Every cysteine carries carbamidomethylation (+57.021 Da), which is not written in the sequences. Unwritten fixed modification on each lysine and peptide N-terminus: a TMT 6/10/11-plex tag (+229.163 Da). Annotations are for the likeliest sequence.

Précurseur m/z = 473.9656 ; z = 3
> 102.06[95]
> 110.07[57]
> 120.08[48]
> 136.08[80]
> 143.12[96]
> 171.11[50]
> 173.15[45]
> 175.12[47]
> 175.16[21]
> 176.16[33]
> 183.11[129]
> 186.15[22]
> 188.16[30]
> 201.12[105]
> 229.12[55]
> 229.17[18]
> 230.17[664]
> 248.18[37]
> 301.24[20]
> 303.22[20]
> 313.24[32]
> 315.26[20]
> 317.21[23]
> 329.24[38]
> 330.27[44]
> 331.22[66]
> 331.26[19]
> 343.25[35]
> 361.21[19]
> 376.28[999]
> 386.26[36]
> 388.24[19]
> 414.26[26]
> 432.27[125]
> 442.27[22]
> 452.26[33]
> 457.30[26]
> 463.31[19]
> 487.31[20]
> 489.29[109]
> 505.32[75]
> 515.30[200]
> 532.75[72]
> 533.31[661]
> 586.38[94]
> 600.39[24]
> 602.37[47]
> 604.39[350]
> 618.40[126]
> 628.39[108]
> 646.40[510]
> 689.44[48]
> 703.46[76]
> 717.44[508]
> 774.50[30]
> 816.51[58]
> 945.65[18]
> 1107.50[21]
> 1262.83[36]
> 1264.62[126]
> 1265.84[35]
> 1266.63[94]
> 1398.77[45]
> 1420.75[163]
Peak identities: 376.28 -> y1; 604.39 -> y3; 703.46 -> y4; 774.50 -> y5; 331.22 -> b1; 432.27 -> b2; 533.31 -> b3; 646.40 -> b4; 717.44 -> b5; 816.51 -> b6; 586.38 -> y3-H2O; 414.26 -> b2-H2O; 515.30 -> b3-H2O; 628.39 -> b4-H2O; 303.22 -> a1; 505.32 -> a3; 618.40 -> a4; 689.44 -> a5; 143.12 -> internal-AV-CO; 171.11 -> internal-AV; 201.12 -> internal-VE-CO; 229.12 -> internal-VE; 102.06 -> immonium E; 230.17 -> tag ion
Suggested sequence: TTTIAVEVK (90%); TTTIAVVEK (5%)
The order of two neighbouring residues is in doubt.
Modified residues: only the fixed ones | Elemental formula: C58[13C]8H116N12[15N]2O19 | Precursor error: -0.0 ppm | Matched intensity: 74% | Backbone bonds with an ion: 7 of 8 | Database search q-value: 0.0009 | Organism: Homo sapiens | Precursor neutral mass: 1418.875 Da | Order not shown by the fragments: E7-V8

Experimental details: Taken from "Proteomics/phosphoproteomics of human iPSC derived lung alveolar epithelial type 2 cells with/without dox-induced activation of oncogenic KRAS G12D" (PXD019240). This sample is of Homo sapiens origin. The digest was prepared with trypsin. Instrument for these spectra: Q Exactive HF-X. The software merged each recognised isotope cluster into one peak at charge 1.